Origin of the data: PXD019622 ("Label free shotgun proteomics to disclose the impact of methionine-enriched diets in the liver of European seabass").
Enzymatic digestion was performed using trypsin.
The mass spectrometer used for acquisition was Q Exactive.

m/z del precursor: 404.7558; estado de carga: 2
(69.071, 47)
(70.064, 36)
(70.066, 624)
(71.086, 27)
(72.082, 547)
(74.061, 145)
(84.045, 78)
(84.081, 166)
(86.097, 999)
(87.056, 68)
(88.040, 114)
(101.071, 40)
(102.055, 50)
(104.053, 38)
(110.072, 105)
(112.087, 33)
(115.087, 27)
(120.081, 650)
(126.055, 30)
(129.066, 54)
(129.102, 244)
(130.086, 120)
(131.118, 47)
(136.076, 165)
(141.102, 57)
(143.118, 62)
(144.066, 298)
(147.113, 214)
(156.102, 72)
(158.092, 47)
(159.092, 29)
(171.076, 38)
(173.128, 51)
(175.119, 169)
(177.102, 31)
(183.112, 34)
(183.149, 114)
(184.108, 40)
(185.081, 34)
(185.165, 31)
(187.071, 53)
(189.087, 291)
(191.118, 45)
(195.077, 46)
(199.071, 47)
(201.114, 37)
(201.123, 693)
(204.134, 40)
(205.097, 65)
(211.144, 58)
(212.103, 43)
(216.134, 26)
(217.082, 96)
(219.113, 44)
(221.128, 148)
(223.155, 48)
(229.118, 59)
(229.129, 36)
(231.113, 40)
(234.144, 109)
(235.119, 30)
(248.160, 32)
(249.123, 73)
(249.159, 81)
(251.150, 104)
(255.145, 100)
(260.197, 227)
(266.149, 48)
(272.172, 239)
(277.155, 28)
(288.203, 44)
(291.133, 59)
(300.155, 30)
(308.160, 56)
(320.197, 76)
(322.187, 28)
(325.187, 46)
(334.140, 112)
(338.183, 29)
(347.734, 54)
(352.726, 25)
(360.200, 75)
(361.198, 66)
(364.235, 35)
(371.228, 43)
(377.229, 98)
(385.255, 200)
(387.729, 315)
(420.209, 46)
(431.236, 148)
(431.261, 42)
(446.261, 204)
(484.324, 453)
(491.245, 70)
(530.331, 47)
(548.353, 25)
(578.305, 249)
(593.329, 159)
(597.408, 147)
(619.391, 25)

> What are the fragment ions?
y1 = 175.119, y2 = 272.172, y3 = 385.255, y4 = 484.324, y5 = 597.408, y6 2+ = 347.734, b2 = 212.103, b3 = 325.187, y1-NH3 = 158.092, y2-NH3 = 255.145, b2-NH3 = 195.077, b3-NH3 = 308.160, a1 = 87.056, a2 = 184.108, immonium P = 70.066, immonium V = 72.082, immonium L/I = 86.097, immonium R-NH3 = 112.087

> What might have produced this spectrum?
NPLVIPR
Estimated confidence: 0.99

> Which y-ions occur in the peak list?
y1, y2, y3, y4, y5 and y6.

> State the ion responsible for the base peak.
That's immonium L/I at m/z 86.097, in other words the immonium ion of leucine or isoleucine.

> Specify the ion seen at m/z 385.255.
Peak m/z 385.255 -> y3: the last 3 residues (IPR), charge 1+.